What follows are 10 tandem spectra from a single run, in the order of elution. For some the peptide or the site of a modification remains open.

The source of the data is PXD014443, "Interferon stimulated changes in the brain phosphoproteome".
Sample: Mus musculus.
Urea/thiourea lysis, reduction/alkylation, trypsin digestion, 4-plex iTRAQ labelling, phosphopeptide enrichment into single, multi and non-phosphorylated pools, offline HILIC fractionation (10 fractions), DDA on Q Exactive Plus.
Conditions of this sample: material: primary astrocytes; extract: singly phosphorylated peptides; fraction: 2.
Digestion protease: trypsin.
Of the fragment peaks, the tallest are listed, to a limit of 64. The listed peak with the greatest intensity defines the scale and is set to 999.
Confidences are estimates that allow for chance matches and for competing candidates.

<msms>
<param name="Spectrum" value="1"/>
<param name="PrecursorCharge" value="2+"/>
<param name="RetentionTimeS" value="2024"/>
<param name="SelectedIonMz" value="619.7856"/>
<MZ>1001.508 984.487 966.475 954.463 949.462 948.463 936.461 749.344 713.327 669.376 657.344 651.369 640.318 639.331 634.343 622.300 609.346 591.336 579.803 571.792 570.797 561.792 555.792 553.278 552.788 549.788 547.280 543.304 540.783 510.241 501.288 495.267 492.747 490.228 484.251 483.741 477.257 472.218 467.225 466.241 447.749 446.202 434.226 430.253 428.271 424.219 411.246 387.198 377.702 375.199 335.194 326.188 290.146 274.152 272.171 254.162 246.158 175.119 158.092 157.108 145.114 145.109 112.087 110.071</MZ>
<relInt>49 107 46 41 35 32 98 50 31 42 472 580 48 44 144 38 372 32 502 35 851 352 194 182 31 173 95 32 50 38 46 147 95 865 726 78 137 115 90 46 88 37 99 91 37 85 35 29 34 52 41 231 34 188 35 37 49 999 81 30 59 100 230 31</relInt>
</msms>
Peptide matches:
  [iTRAQ4plex]-ERASS[Phospho]PPDR, probability 95%
Order taken from the database: S4-S5
Peak annotations: 112.087: immonium R-NH3, 145.109: cleaved tag, 157.108: y1-H2O+, 158.092: y1-NH3+, 175.119: y1+, 246.158: a1+, 274.152: b1+, 290.146: y2+, 377.702: b6-H3PO4++, 387.198: y3+, 430.253: b2+, 434.226: y8-H3PO4++, 466.241: y4-H2O+, 467.225: y4-NH3+, 483.741: b8-H3PO4++, 484.251: y4+, 501.288: b3+, 553.278: y5-H3PO4+, 570.797: precursor-H3PO4++, 657.344: b5-H3PO4+, 966.475: b8-H3PO4+

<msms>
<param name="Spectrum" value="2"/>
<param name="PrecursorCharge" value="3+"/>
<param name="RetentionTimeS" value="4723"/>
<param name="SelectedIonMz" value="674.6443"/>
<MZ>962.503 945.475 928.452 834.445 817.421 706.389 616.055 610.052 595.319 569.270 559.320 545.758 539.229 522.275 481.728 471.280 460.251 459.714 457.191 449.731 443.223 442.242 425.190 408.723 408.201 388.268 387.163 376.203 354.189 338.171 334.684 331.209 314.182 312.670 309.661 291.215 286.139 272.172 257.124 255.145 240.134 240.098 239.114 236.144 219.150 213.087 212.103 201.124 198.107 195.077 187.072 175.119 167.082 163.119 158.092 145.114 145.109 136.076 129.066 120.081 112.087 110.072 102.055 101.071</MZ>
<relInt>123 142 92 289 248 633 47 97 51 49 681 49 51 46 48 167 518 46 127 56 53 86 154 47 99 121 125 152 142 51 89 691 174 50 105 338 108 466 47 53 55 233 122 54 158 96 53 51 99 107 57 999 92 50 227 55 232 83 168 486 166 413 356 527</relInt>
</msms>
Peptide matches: none found

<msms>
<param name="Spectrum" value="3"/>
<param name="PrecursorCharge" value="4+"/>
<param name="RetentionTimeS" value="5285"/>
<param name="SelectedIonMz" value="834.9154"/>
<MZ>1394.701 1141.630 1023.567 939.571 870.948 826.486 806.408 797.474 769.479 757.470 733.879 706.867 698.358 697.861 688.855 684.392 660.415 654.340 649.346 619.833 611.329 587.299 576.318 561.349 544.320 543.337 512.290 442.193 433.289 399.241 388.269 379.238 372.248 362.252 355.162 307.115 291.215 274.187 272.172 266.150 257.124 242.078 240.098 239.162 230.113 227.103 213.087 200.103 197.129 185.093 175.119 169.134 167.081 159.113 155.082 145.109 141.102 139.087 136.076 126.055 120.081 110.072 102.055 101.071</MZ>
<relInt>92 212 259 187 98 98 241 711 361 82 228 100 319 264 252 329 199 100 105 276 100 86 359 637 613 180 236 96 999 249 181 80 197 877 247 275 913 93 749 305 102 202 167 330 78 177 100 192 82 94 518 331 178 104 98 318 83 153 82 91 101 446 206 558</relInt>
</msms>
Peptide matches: none found

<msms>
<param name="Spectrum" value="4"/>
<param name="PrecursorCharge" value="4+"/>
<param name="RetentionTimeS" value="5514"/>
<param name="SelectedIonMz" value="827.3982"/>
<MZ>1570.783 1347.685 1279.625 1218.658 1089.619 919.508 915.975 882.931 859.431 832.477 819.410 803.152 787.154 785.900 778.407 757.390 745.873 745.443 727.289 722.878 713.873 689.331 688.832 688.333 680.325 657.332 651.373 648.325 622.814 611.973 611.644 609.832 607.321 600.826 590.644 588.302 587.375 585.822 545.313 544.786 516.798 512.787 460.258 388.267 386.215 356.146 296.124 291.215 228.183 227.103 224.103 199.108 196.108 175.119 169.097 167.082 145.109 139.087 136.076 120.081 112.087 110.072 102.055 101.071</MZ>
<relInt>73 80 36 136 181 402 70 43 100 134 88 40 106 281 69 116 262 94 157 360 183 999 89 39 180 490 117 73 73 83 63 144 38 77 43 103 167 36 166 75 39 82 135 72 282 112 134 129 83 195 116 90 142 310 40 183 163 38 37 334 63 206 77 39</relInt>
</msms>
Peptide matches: no peptide assigned

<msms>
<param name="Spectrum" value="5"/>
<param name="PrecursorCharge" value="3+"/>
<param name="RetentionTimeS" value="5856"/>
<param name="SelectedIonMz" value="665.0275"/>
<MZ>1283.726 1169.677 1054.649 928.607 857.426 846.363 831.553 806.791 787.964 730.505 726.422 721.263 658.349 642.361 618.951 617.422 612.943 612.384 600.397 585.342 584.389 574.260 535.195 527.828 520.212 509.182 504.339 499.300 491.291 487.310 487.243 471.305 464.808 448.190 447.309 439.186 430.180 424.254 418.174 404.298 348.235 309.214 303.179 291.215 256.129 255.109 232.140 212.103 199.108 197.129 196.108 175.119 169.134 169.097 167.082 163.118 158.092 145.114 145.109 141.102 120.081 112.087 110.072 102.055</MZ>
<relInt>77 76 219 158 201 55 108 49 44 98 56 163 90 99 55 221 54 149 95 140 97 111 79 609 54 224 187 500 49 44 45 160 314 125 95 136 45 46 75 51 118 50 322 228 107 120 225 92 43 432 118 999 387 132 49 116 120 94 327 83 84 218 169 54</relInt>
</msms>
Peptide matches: unknown

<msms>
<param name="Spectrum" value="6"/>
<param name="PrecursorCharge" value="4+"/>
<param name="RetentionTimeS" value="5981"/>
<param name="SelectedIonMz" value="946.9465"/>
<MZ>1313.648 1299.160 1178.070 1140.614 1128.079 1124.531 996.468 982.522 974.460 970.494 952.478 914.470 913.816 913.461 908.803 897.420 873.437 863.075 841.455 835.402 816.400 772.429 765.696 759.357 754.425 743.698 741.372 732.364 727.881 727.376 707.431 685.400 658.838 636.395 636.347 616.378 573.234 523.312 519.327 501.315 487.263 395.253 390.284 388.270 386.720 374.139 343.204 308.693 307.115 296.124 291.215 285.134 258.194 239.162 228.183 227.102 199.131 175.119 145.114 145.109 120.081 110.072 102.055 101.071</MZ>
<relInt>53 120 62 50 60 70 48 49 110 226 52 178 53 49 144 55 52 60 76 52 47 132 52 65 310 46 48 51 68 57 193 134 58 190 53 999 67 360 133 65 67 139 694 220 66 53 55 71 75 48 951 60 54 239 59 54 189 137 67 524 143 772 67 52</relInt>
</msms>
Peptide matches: unidentified

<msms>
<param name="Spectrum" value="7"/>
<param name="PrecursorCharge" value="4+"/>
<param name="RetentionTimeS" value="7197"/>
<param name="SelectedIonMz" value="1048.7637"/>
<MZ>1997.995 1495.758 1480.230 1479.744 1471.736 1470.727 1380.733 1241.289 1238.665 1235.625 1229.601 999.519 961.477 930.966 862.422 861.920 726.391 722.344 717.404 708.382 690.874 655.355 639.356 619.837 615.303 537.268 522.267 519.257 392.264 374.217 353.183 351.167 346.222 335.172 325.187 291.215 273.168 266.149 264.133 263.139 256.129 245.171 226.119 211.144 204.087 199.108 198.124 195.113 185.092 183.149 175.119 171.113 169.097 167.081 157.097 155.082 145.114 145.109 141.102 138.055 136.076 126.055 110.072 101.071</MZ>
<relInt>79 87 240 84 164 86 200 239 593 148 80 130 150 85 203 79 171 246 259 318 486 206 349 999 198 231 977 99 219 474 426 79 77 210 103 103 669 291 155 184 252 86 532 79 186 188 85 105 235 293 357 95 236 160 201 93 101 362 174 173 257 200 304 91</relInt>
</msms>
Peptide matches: no confident match

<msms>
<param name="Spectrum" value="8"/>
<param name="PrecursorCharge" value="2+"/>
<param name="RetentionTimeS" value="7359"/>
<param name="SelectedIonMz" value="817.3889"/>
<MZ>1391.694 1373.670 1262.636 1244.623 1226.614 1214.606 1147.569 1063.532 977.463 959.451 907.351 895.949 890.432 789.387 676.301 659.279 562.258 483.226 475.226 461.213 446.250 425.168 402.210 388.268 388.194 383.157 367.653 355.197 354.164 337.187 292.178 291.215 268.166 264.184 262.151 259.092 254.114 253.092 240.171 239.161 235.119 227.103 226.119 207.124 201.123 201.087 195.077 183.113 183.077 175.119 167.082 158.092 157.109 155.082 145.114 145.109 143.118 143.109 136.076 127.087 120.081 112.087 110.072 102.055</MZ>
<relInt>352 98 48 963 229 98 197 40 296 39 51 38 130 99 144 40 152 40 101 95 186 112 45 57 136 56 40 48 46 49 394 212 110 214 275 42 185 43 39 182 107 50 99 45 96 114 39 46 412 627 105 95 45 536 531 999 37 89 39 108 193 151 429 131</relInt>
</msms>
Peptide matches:
  [iTRAQ4plex]-FPGLSTLNSSGS[Phospho]SR, probability 65%
  [iTRAQ4plex]-FPGLSTLNSSGSS[Phospho]R, probability 15%
  [iTRAQ4plex]-FPGLSTLNSS[Phospho]GSSR, probability 5%
The peaks do not settle the modification site.
Peak annotations, assuming the first: 112.087: immonium R-NH3, 120.081: immonium F, 145.109: cleaved tag, 157.109: y1-H2O+, 158.092: y1-NH3+, 175.119: y1+, 262.151: y2+, 264.184: a1+, 268.166: internal PGL, 292.178: b1+, 355.197: internal PGLS, 388.194: y4-H3PO4+, 446.250: b3+, 475.226: y5-H3PO4+, 562.258: y6-H3PO4+, 676.301: y7-H3PO4+, 789.387: y8-H3PO4+, 890.432: y9-H3PO4+, 977.463: y10-H3PO4+, 1147.569: y12-H3PO4+, 1244.623: y13-H3PO4+

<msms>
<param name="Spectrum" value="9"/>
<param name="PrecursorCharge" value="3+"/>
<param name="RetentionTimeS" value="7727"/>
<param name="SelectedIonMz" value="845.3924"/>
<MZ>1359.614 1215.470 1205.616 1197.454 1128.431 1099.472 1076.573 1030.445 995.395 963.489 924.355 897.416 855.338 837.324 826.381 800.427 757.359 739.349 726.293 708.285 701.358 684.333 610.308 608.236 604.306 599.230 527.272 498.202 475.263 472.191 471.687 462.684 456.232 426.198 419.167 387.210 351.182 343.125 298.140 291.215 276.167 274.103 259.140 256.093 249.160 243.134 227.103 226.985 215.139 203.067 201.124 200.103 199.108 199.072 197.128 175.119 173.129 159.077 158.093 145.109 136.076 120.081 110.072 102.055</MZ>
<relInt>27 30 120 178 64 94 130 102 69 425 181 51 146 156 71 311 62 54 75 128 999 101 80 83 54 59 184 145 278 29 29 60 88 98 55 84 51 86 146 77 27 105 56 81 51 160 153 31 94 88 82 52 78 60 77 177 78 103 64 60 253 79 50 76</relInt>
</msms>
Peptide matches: no confident match

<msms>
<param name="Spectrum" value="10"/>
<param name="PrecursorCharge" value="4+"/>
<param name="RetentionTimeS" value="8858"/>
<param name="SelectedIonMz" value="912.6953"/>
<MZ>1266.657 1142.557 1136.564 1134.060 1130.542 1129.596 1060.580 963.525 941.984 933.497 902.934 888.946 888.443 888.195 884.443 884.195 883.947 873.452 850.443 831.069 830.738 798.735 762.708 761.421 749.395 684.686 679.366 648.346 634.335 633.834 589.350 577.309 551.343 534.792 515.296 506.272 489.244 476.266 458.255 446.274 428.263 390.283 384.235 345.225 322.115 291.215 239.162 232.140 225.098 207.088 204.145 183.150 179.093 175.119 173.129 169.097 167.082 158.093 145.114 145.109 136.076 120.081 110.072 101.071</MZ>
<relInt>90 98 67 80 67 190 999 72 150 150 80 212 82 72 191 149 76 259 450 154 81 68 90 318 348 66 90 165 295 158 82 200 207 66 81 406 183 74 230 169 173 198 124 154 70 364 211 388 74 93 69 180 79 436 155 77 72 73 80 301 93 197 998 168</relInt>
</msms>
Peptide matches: unknown